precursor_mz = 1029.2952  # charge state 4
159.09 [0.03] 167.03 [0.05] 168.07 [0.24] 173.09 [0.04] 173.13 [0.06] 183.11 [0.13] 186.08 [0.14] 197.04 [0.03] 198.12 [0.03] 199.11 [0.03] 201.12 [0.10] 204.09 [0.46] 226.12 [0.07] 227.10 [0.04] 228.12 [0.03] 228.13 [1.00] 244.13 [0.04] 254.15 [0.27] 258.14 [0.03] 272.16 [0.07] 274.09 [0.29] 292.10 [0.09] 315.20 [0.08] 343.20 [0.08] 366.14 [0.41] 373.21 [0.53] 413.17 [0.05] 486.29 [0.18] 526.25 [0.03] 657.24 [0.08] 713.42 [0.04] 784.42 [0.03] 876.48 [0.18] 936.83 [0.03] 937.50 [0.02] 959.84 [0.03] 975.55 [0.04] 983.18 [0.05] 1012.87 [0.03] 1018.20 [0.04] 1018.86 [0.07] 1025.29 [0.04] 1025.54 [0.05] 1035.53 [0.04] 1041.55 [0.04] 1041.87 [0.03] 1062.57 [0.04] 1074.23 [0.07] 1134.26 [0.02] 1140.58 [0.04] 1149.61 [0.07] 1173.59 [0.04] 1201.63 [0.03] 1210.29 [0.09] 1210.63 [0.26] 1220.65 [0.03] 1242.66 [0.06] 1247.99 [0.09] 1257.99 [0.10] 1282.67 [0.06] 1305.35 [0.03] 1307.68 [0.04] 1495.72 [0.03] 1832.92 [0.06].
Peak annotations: 373.21 is y3, 486.29 is y4, 713.42 is y6, 876.48 is y7, 975.55 is y8, 1062.57 is y9, 1149.61 is y10, 1220.65 is y11, 1307.68 is y12, 1832.92 is y17, 1257.99 is y35+++, 1305.35 is y37+++, 201.12 is b2, 272.16 is b3, 343.20 is b4, 1041.55 is b11, 1018.20 is b30+++, 1210.29 is b35+++, 1247.99 is b36+++, 258.14 is y2-H2O, 183.11 is b2-H2O, 254.15 is b3-H2O, 173.13 is a2, 315.20 is a4, 226.12 is int. TAA-H2O, 244.13 is int. TAA, 413.17 is int. PDAE, 526.25 is int. PDAEL, 1210.63 is b35+++ isotope
Assignment: VTAAPQSVCALRAVDQSVLLMKPDAELSASSVYNLLPEK
Estimated confidence: probable, 90%
Modified residues: none
Calculated monoisotopic mass: 4113.1490 Da
Share of listed intensity explained: 43%
Bond coverage: 14 of 38
Measured neutral mass: 4113.152 Da

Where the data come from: Sample details: material: serum. Protease for the digest: trypsin. Fragmentation mode: HCD.